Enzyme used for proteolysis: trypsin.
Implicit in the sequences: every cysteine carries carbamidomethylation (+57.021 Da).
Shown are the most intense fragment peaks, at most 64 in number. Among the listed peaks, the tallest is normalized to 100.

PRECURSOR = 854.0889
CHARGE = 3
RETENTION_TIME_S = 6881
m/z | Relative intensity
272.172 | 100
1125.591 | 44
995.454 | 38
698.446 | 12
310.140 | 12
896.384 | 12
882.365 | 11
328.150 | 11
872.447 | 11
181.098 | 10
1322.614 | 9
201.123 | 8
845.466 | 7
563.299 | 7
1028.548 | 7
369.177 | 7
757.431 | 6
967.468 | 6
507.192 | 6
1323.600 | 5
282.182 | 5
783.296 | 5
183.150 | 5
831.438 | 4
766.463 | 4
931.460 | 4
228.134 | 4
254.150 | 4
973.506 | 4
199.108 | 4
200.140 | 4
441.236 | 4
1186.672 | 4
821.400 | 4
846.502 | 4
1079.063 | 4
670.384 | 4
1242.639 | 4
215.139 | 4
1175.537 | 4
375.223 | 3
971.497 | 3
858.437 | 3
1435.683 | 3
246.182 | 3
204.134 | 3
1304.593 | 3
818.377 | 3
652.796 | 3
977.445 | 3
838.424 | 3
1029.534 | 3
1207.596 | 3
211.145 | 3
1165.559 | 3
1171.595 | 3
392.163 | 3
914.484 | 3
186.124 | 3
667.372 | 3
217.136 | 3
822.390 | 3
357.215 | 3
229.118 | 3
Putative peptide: IPM[+15.9949]FDFEVPTELPGVDSGILDPR
Estimated confidence: 90%
Formula: C116H178N26O37S | Mass error: -4.6 ppm | Matched intensity: 65% | Bond coverage: 8 of 22 | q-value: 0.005 | Order taken from the database: I1-P2, M3-E7, P9-L12, G14-V15, D16-S17, G18-D21, P22-R23
What each peak is:
  181.098 PT-H2O internal
  183.150 a2+
  199.108 PT internal
  201.123 EV-CO internal
  211.145 b2+
  229.118 EV internal
  254.150 PGV internal
  272.172 y2+
  310.140 PTE-H2O internal
  328.150 PTE internal
  369.177 PGVD internal
  392.163 PM[+15.9949]F internal
  441.236 PTEL internal
  507.192 PM[+15.9949]FD internal
  563.299 y11++
  670.384 y6+
  872.447 y8+
  896.384 b7+
  931.460 b8-CH4SO+
  977.445 b8-H2O+
  995.454 b8+
  1028.548 y10+
  1125.591 y11+
  1175.537 b10-H2O+
  1304.593 b11-H2O+
  1435.683 b12+